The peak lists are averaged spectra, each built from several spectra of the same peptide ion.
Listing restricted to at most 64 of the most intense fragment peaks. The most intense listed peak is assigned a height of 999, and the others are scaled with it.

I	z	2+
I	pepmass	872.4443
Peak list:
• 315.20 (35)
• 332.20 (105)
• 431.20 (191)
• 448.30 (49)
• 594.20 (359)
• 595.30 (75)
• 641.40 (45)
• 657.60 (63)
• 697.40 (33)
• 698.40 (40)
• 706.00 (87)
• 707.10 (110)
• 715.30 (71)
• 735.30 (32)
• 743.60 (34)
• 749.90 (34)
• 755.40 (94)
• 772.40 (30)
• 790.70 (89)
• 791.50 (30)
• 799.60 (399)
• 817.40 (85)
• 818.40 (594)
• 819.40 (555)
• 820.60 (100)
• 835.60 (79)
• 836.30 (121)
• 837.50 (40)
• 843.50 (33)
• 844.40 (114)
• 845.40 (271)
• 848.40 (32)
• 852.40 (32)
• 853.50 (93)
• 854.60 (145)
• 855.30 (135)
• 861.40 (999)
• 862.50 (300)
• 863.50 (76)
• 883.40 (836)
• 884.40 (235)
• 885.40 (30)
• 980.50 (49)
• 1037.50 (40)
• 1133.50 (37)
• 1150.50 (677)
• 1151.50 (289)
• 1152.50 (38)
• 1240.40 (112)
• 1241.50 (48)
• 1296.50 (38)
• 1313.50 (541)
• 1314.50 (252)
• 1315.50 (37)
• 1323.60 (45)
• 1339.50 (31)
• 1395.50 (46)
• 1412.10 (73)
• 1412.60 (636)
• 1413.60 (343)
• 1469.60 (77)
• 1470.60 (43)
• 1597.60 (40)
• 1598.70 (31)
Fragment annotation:
332.20 → y3
431.20 → y4
594.20 → y5
595.30 → y5 13C
641.40 → b6
706.00 → y13²⁺
707.10 → y6
755.40 → b7
799.60 → b15²⁺
844.40 → y8-NH3
855.30 → a8
861.40 → y8
862.50 → y8 13C
883.40 → b8
884.40 → b8 13C
980.50 → b9
1037.50 → b10
1133.50 → b11-NH3
1150.50 → b11
1151.50 → b11 13C
1240.40 → y11
1241.50 → y11 13C
1296.50 → b12-NH3
1313.50 → b12
1314.50 → b12 13C
1339.50 → y12
1395.50 → b13-NH3
1412.60 → b13
1413.60 → b13 13C
1469.60 → b14
1470.60 → b14 13C
1597.60 → b15
1598.70 → b15 13C
Top candidate: SFVAVHNQPGLYVGQQ
Confidence: 0.99
Modifications: none; Theoretical neutral mass: 1742.8740 Da; Bonds covered: 13 of 15; Source protein: Outer membrane protein Slp (slp, P37194); Protein's organism: Escherichia coli; Order taken from the database: S1-V3

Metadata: The biological material was derived from Escherichia coli. The method of fragmentation was CID. The fragment scans are low resolution (about ±0.5 m/z).